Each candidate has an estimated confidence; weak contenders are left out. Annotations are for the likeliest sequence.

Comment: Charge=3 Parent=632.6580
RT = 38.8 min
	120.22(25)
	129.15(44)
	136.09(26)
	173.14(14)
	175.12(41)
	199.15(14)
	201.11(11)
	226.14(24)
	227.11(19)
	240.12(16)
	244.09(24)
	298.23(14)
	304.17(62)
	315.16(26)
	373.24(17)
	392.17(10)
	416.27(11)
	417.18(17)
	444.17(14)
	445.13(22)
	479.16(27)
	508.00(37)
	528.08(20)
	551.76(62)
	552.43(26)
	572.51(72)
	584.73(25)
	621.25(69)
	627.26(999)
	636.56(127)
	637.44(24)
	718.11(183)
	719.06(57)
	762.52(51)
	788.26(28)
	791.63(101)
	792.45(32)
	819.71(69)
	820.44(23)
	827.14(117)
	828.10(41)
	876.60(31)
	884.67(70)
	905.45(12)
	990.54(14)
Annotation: y11(2+) at 718.11; y10(2+) at 636.56; y13(2+) at 827.14; y12(2+) at 791.63; y9(2+) at 572.51; y14(2+) at 884.67; y2 at 304.17; y13(3+) at 551.76; y1 at 175.12; y8(2+) at 508.00; y11(3+) at 479.16; b3 at 315.16; imm Y at 136.09; imm F at 120.22; b2-H2O at 226.14; b2 at 244.09
Rank 1: QDAFYKEQLARLEER (confident, 99%)
Molecular formula: C83H130N24O27
Calculated mass: 1894.9537 Da
Mass error: -0.8 ppm
Protein match: MICOS complex subunit Mic19 (Chchd3, Q9CRB9)
Residues: 137-151
Protein's organism: Mus musculus
Neutral mass: 1894.952 Da

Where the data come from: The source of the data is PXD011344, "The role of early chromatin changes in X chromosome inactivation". Species: Mus musculus. Sample conditions: strain: TX1072 female embryonic stem cell line or derived clone; material: embryonic stem cell nuclear extract; extract: anti-FLAG immunoprecipitation, on-bead digest. The digestion used trypsin. Peptides were fragmented with HCD and the spectra were recorded on Orbitrap Fusion. Expect fragment mass errors of up to 0.5 m/z.